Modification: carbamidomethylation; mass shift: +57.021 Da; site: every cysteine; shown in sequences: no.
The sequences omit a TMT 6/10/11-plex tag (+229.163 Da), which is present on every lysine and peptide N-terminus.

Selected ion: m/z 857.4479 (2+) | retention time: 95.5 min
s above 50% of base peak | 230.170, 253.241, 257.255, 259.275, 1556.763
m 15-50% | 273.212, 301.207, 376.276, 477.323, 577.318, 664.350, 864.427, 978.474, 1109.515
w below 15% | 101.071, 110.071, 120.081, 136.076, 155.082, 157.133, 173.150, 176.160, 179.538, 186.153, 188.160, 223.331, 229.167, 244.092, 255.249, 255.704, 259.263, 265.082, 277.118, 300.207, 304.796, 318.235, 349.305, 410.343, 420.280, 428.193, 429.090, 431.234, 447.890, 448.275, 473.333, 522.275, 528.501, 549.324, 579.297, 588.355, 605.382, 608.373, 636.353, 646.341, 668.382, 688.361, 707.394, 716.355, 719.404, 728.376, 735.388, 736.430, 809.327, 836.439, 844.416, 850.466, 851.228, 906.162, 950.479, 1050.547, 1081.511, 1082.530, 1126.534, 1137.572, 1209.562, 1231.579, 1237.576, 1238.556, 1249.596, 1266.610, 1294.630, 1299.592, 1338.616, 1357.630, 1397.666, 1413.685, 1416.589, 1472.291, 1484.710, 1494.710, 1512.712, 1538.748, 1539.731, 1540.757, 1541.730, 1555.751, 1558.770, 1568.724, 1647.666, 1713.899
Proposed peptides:
1) AFESAENMQTK - almost certain, 99%
Protein: Glutathione S-transferase (MGAL_10B042875, A0A8B6BDZ8); Residues: 114-124; Neutral mass: 1712.881 Da
What each peak is: [(376.276, "y1"), (477.323, "y2"), (605.382, "y3"), (736.430, "y4"), (850.466, "y5"), (1050.547, "y7"), (1137.572, "y8"), (1266.610, "y9"), (1413.685, "y10"), (301.207, "b1"), (448.275, "b2"), (577.318, "b3"), (664.350, "b4"), (735.388, "b5"), (864.427, "b6"), (978.474, "b7"), (1109.515, "b8"), (1237.576, "b9"), (1338.616, "b10"), (588.355, "y3-17"), (1249.596, "y9-17"), (646.341, "b4-18"), (273.212, "a1"), (420.280, "a2"), (549.324, "a3"), (636.353, "a4"), (707.394, "a5"), (836.439, "a6"), (950.479, "a7"), (1713.899, "precursor"), (101.071, "imm. Q"), (120.081, "imm. F"), (230.170, "whole tag")]

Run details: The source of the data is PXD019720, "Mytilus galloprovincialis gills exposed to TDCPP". Sample from Mytilus galloprovincialis. Sample conditions: run type: fraction series; material: gills; mixed conditions: control, solvent control (acetone) and TDCPP 10 µg/L at 7 and 28 days; extract: high pH reversed-phase peptide fraction; fraction: fraction 4. Protease used: trypsin. The mass spectrometer used for acquisition was LTQ Orbitrap Elite.